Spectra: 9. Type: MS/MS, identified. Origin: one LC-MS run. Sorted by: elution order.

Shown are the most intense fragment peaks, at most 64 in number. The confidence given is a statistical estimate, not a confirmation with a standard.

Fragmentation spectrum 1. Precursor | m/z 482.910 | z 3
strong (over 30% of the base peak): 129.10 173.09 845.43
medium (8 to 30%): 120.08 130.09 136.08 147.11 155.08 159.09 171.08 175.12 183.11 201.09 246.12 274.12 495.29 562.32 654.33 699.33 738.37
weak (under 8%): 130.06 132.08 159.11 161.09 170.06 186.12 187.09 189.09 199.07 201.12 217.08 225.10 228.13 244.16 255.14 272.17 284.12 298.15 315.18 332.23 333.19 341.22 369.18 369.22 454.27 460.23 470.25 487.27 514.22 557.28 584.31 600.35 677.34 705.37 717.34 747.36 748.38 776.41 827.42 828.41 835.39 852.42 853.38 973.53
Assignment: AESWKPADTEGKK
Confidence: 0.99
Runners-up: none close
Mods: none
Monoisotopic mass: 1445.7151 Da
Matched intensity: 48%
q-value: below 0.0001
Residues the ladder does not order: A1-E2, S3-W4, T9-E10, G11-K12
Explained peaks: 129.10 (y1-H2O); 130.09 (y1-NH3); 147.11 (y1); 159.09 (W immonium); 173.09 (a2); 201.09 (b2); 284.12 (internal PAD); 332.23 (y3); 487.27 (y9++); 514.22 (internal PADTE); 562.32 (y5); 677.34 (y6); 748.38 (y7); 827.42 (y8-H2O); 828.41 (y8-NH3); 845.43 (y8); 973.53 (y9)

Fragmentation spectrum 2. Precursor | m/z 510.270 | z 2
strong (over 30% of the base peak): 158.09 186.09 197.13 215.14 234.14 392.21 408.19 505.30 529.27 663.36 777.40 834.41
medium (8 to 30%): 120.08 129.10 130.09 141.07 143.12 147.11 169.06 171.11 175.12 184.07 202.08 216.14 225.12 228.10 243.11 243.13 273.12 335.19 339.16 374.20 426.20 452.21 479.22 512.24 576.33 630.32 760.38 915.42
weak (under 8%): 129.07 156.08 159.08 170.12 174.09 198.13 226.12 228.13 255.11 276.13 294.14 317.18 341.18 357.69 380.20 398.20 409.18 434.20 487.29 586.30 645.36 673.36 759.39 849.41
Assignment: ELNSAIGTSK
Confidence: 0.99
Runners-up: none close
Mods: none
Monoisotopic mass: 1018.5295 Da
Matched intensity: 60%
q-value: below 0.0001
Residues the ladder does not order: E1-L2
Explained peaks: 129.10 (y1-H2O); 130.09 (y1-NH3); 141.07 (internal SA-H2O); 143.12 (internal IG-CO); 147.11 (y1); 159.08 (internal SA); 171.11 (internal IG); 174.09 (internal NS-CO); 184.07 (internal NS-H2O); 202.08 (internal NS); 215.14 (a2); 216.14 (y2-H2O); 225.12 (b2-H2O); 228.13 (internal LN); 234.14 (y2); 243.13 (b2); 255.11 (internal NSA-H2O); 273.12 (internal NSA); 317.18 (y3-H2O); 335.19 (y3); 339.16 (b3-H2O); 374.20 (y4-H2O); 392.21 (y4); 426.20 (b4-H2O); 487.29 (y5-H2O); 505.30 (y5); 576.33 (y6); 645.36 (y7-H2O); 663.36 (y7); 759.39 (y8-H2O); 760.38 (y8-NH3); 777.40 (y8)

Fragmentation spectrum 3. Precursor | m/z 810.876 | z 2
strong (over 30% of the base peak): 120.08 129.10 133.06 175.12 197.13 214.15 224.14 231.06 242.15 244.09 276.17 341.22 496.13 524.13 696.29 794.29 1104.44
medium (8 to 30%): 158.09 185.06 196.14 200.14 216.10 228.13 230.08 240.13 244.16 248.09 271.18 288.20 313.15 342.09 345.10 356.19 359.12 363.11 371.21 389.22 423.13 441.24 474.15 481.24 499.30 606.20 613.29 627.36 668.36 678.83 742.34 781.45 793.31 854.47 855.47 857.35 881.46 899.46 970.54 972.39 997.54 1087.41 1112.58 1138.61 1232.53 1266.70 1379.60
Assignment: QLFKPGGTSVNEDDN
Confidence: 0.99
Runners-up: none close
Mods: none
Monoisotopic mass: 1619.7427 Da
Matched intensity: 36%
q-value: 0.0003
Residues the ladder does not order: Q1-L2, P5-V10, N11-E12
Explained peaks: 120.08 (F immonium); 133.06 (y1); 214.15 (a2); 216.10 (internal GGT); 224.14 (b2-H2O); 230.08 (y2-H2O); 231.06 (y2-NH3); 242.15 (b2); 248.09 (y2); 313.15 (internal PGGT); 345.10 (y3-H2O); 356.19 (b7-NH3++); 359.12 (internal NED); 363.11 (y3); 371.21 (b3-H2O); 389.22 (b3); 474.15 (y4-H2O); 499.30 (b4-H2O); 606.20 (y5); 678.83 (b13-NH3++); 899.46 (b9-NH3); 997.54 (b10-H2O); 1087.41 (y11-NH3); 1104.44 (y11); 1112.58 (b11-NH3); 1232.53 (y12); 1379.60 (y13)

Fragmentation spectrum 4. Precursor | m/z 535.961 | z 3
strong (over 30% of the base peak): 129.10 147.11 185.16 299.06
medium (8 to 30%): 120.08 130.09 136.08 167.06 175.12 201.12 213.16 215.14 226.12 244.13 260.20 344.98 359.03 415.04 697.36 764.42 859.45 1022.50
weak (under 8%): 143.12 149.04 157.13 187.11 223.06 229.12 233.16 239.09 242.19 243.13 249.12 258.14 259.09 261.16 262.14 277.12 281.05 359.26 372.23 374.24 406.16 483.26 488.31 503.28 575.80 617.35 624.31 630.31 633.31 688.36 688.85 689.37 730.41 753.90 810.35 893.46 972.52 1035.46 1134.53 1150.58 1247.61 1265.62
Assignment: VIKDKEEFEEVLK
Confidence: 0.99
Runners-up: none close
Mods: none
Monoisotopic mass: 1604.8661 Da
Matched intensity: 56%
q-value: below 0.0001
Residues the ladder does not order: none
Explained peaks: 120.08 (F immonium); 129.10 (y1-H2O); 130.09 (y1-NH3); 147.11 (y1); 185.16 (a2); 201.12 (internal EV-CO); 213.16 (b2); 229.12 (internal EV); 242.19 (y2-H2O); 244.13 (internal KD); 249.12 (internal EF-CO); 258.14 (internal KE); 259.09 (internal EE); 260.20 (y2); 277.12 (internal EF); 359.26 (y3); 372.23 (internal KDK); 406.16 (internal EEF); 488.31 (y4); 575.80 (y9++); 617.35 (y5); 624.31 (b10++); 633.31 (y10++); 688.36 (y11-H2O++); 688.85 (y11-NH3++); 697.36 (y11++); 753.90 (y12++); 764.42 (y6); 893.46 (y7); 1022.50 (y8); 1150.58 (y9); 1247.61 (b10); 1265.62 (y10)
Likely also present: VLENIELNK (2+, m/z 536.30): 261.16 (y2); 374.24 (y3); 503.28 (y4); 730.41 (y6); 859.45 (y7)

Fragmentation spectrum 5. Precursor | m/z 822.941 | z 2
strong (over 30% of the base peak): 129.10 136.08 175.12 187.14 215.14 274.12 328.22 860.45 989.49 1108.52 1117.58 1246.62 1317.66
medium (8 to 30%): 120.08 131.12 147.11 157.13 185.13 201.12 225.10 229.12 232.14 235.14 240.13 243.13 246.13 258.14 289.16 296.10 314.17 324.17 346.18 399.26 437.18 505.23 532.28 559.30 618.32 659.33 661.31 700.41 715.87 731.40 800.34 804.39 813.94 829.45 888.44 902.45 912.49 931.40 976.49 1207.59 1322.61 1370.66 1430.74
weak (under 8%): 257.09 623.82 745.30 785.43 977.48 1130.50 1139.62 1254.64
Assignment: TLLAEKEELLSENR
Confidence: 0.99
Runners-up: none close
Mods: none
Monoisotopic mass: 1643.8730 Da
Matched intensity: 60%
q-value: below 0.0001
Residues the ladder does not order: T1-L2, S11-E12
Explained peaks: 157.13 (internal LA-CO); 175.12 (y1); 185.13 (internal LA); 187.14 (a2); 201.12 (internal LS); 215.14 (b2); 240.13 (internal EK-H2O); 243.13 (internal EL); 258.14 (internal EK); 289.16 (y2); 314.17 (internal LAE); 328.22 (b3); 399.26 (b4); 505.23 (y4); 559.30 (y9++); 618.32 (y5); 623.82 (y10++); 659.33 (y11++); 715.87 (y12++); 731.40 (y6); 785.43 (b7); 813.94 (p-H2O++); 860.45 (y7); 989.49 (y8); 1117.58 (y9); 1246.62 (y10); 1317.66 (y11); 1430.74 (y12)
Likely also present: LC[+57.0215]YVGYNIEQEQK (2+, m/z 822.38): 147.11 (y1); 274.12 (b2); 437.18 (b3); 661.31 (y5); 888.44 (y7); 1108.52 (y9); 1207.59 (y10); 1370.66 (y11)

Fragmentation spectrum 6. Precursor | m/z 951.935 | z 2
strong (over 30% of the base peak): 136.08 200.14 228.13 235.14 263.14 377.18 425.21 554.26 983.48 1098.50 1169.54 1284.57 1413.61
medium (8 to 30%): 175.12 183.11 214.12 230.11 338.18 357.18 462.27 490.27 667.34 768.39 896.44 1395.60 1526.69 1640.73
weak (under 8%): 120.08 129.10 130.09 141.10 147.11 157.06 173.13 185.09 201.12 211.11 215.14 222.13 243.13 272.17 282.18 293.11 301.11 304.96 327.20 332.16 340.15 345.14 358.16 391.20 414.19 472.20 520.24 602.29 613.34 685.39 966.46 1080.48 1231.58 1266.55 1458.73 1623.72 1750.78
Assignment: YVNLEDADSQTIESYR
Confidence: 0.99
Runners-up: none close
Mods: none
Monoisotopic mass: 1901.8643 Da
Matched intensity: 91%
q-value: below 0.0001
Residues the ladder does not order: Y1-V2
Explained peaks: 136.08 (Y immonium); 175.12 (y1); 200.14 (internal NL-CO); 214.12 (internal VN); 215.14 (internal TI); 228.13 (internal NL); 230.11 (internal QT); 235.14 (a2); 243.13 (internal LE); 263.14 (b2); 327.20 (internal VNL); 338.18 (y2); 340.15 (internal LED-H2O); 357.18 (internal NLE); 358.16 (internal LED); 377.18 (b3); 425.21 (y3); 462.27 (a4); 472.20 (internal NLED); 490.27 (b4); 554.26 (y4); 667.34 (y5); 768.39 (y6); 896.44 (y7); 966.46 (y8-NH3); 983.48 (y8); 1098.50 (y9); 1169.54 (y10); 1266.55 (y11-H2O); 1284.57 (y11); 1395.60 (y12-H2O); 1413.61 (y12); 1526.69 (y13); 1623.72 (y14-NH3); 1640.73 (y14)

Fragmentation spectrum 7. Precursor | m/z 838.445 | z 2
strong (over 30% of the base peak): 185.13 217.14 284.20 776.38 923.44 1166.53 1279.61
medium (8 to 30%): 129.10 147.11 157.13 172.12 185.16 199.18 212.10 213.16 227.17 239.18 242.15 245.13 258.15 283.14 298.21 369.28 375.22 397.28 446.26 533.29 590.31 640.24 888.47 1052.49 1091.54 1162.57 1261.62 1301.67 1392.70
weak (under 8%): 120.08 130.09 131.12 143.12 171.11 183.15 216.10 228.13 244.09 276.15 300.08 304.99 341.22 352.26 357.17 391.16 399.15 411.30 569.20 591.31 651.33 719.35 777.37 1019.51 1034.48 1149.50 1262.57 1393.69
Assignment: IAVILNEFGEGSAVEK
Confidence: 0.99
Runners-up: none close
Mods: none
Monoisotopic mass: 1674.8829 Da
Matched intensity: 70%
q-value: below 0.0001
Residues the ladder does not order: I1-A2
Explained peaks: 120.08 (F immonium); 129.10 (y1-H2O); 130.09 (y1-NH3); 143.12 (internal AV-CO); 147.11 (y1); 157.13 (a2); 171.11 (internal AV); 185.13 (b2); 185.16 (internal VI-CO); 199.18 (internal IL-CO); 213.16 (internal VI); 216.10 (internal GSA); 227.17 (internal IL); 228.13 (internal LN); 244.09 (internal NE); 258.15 (y2-H2O); 276.15 (y2); 284.20 (b3); 341.22 (internal ILN); 357.17 (internal LNE); 369.28 (a4); 375.22 (y3); 391.16 (internal NEF); 397.28 (b4); 446.26 (y4); 533.29 (y5); 590.31 (y6); 719.35 (y7); 776.38 (y8); 923.44 (y9); 1034.48 (y10-H2O); 1052.49 (y10); 1149.50 (y11-NH3); 1166.53 (y11); 1279.61 (y12); 1301.67 (b13); 1392.70 (y13)

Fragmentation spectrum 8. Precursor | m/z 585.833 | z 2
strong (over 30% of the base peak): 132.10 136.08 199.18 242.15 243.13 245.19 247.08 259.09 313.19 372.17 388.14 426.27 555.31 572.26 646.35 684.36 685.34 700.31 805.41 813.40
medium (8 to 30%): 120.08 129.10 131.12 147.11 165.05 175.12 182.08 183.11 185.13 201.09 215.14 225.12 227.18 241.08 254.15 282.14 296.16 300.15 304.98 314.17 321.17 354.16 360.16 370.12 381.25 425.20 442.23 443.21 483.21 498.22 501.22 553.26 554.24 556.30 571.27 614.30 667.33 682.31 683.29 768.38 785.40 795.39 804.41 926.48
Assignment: IQALEEELLL
Confidence: 0.99
Runners-up: none close
Mods: none
Monoisotopic mass: 1169.6544 Da
Matched intensity: 45%
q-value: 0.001
Residues the ladder does not order: I1-Q2
Explained peaks: 132.10 (y1); 225.12 (b2-NH3); 227.18 (y2-H2O); 242.15 (b2); 245.19 (y2); 296.16 (b3-NH3); 313.19 (b3); 354.16 (internal LEE-H2O); 370.12 (internal EEE-H2O); 372.17 (internal LEE); 388.14 (internal EEE); 426.27 (b4); 442.23 (internal QALE); 443.21 (internal ALEE); 501.22 (internal LEEE); 555.31 (b5); 667.33 (b6-NH3); 684.36 (b6); 785.40 (a7); 795.39 (b7-H2O); 813.40 (b7); 926.48 (b8)

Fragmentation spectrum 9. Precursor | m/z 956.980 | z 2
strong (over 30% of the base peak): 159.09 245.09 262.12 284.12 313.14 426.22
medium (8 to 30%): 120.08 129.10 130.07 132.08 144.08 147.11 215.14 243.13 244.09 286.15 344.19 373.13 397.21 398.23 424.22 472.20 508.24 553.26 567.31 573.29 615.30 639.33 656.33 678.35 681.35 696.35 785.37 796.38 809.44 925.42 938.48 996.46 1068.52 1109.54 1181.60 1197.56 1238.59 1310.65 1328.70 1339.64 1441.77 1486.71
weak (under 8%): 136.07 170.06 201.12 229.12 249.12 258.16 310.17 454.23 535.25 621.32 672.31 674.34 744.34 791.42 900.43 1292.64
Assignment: ELPADLGLESGDLIEVWG
Confidence: 0.90
Runners-up: none close
Mods: none
Monoisotopic mass: 1911.9466 Da
Matched intensity: 33%
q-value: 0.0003
Residues the ladder does not order: E1-L2, P3-L6, S10-D12, I14-V16, W17-G18
Explained peaks: 159.09 (W immonium); 215.14 (a2); 243.13 (b2); 262.12 (y2); 284.12 (internal PAD); 397.21 (internal LPAD); 454.23 (internal PADLG); 508.24 (b5-H2O); 567.31 (internal PADLGL); 621.32 (b6-H2O); 639.33 (b6); 678.35 (b7-H2O); 696.35 (b7); 809.44 (b8); 938.48 (b9); 1197.56 (b12); 1292.64 (b13-H2O); 1310.65 (b13)

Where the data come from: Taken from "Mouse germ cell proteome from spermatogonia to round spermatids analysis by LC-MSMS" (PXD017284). Species: Mus musculus. Conditions of this sample: material: male germ cells; time: round spermatids; fraction: fraction 1. enzyme=trypsin. Note that the data were acquired on Q Exactive HF with HCD fragmentation.